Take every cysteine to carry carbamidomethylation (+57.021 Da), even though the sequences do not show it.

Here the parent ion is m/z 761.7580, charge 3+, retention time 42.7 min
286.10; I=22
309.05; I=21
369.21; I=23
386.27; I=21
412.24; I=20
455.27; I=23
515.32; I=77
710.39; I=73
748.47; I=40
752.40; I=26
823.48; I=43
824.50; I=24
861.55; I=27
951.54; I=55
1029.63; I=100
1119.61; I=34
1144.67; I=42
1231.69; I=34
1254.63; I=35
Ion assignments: 748.47 y6; 861.55 y7 +L; 1029.63 y9 +PA; 515.32 y9²⁺; 1144.67 y10 +D; 1231.69 y11 +S; 369.21 b4; 710.39 b7 +PPF; 823.48 b8 +I; 951.54 b9 +Q; 1254.63 b12 +TSD
Top hit: IPGTPPFIQTSDPALIEVIFK
How sure: 0.90
Also possible: -
PTMs: none | Bonds covered: 9 of 20 | From protein: Cytochrome P450 hydroxylase (taH, Q9X7G9) | Precursor neutral mass: 2282.252 Da | Residues whose order the peaks leave open: I1-T4, P5-F7, P13-A14, I16-K21

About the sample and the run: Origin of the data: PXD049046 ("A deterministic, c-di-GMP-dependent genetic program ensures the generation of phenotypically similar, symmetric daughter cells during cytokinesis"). Sample origin: Myxococcus xanthus. The digestion used trypsin. Measured on Orbitrap Exploris 480 (HCD).